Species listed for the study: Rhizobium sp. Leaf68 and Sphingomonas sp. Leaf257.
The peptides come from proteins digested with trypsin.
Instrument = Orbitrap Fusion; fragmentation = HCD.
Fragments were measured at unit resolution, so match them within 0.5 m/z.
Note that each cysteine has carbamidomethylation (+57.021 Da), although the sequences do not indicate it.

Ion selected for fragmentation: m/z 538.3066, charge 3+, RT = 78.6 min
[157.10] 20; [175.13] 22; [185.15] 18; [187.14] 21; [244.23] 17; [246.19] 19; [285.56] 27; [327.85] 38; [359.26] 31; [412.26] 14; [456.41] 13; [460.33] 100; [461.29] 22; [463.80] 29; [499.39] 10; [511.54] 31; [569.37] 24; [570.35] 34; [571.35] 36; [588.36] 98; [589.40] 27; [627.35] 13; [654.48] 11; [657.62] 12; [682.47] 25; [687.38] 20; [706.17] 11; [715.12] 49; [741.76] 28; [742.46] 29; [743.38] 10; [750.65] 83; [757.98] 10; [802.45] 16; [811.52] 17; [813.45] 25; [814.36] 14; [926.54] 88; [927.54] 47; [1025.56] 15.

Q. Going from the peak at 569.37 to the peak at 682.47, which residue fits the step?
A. Taking the difference yields 113.10, in agreement with leucine or isoleucine (L/I), residue mass 113.08.

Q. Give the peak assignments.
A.
m/z 157.10: y1-H2O or a2
m/z 175.13: y1
m/z 185.15: b2
m/z 246.19: y2
m/z 359.26: y3
m/z 456.41: b4
m/z 460.33: y4
m/z 461.29: y4 M+1
m/z 463.80: b8 2+
m/z 569.37: b5
m/z 570.35: y5-H2O or y10-H2O 2+
m/z 571.35: y5-NH3
m/z 588.36: y5
m/z 589.40: y5 M+1
m/z 654.48: a6
m/z 657.62: y11 2+
m/z 682.47: b6
m/z 687.38: y6
m/z 715.12: y12 2+
m/z 750.65: y13 2+
m/z 802.45: y7
m/z 811.52: b7
m/z 926.54: b8
m/z 927.54: b8 M+1
m/z 1025.56: b9

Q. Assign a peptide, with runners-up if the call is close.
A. IADRLIEDVQTLAR
Confidence: very high

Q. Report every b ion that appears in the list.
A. b2, b4, b5, b6, b7, b8 and b9.

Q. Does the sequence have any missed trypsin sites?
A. 1: after R4.